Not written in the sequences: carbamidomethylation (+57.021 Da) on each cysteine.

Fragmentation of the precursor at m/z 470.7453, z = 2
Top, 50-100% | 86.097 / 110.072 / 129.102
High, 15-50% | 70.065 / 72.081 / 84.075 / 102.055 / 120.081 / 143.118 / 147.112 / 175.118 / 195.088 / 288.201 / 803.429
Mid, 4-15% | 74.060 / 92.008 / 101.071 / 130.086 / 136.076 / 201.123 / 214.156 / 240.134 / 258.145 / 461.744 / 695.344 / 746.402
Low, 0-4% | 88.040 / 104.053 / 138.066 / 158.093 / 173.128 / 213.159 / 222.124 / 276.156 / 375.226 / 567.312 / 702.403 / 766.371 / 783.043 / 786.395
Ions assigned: 86.097 -> imm(L/I), 102.055 -> imm(E), 110.072 -> imm(H), 158.093 -> y1-NH3, 173.128 -> internal-SL-CO, 175.118 -> y1, 195.088 -> b2, 201.123 -> internal-SL, 240.134 -> internal-GSL-H2O, 258.145 -> internal-GSL, 288.201 -> y2, 461.744 -> prec-H2O²⁺, 746.402 -> y6, 766.371 -> b7, 786.395 -> y7-NH3, 803.429 -> y7
Rank 1: HGSLEELR (confidence 98%)
Modifications: none
Precursor mass error: -1.4 ppm
Backbone bonds with an ion: 4 of 7
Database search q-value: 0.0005
Measured neutral mass: 939.476 Da
Order not fixed by the main ion series: S3-E6

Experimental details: Sample source (organism): Musa AAB Group. Enzymatic digestion was performed using trypsin. MS/MS acquired on Q Exactive.